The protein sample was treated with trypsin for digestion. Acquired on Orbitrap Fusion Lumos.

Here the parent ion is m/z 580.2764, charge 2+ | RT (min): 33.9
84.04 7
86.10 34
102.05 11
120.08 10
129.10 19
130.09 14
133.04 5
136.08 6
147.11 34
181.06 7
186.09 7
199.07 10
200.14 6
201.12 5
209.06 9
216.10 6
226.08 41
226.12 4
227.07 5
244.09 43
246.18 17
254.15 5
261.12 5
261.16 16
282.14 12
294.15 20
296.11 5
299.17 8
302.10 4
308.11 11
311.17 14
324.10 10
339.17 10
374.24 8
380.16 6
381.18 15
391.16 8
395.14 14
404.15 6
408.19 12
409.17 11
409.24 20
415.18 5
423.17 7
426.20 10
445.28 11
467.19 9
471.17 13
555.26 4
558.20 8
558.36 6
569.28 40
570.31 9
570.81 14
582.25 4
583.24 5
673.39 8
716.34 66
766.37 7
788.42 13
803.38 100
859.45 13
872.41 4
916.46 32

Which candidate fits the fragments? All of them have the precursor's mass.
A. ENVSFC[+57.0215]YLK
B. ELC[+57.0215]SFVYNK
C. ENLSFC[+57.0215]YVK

C
Series b and y, matched ions: 3 for A, 2 for B and 8 for C.

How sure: confident, 99%
Assignments: [(803.38, "y6"), (716.34, "y5"), (244.09, "b2"), (226.08, "b2-H2O"), (569.28, "y4"), (147.11, "y1"), (86.10, "immonium L/I"), (916.46, "y7"), (409.24, "y3"), (129.10, "y1-H2O"), (246.18, "y2"), (130.09, "y1-NH3"), (395.14, "internal SFC[+57.0215]"), (471.17, "internal FC[+57.0215]Y"), (308.11, "internal FC[+57.0215]"), (102.05, "a1"), (339.17, "b3-H2O"), (120.08, "immonium F"), (426.20, "b4-H2O"), (324.10, "internal C[+57.0215]Y"), (558.20, "internal SFC[+57.0215]Y"), (423.17, "internal C[+57.0215]YV"), (84.04, "immonium E-H2O"), (216.10, "a2"), (136.08, "immonium Y"), (133.04, "immonium C(cam)"), (227.07, "b2-NH3"), (296.11, "internal C[+57.0215]Y-CO"), (201.12, "internal LS")]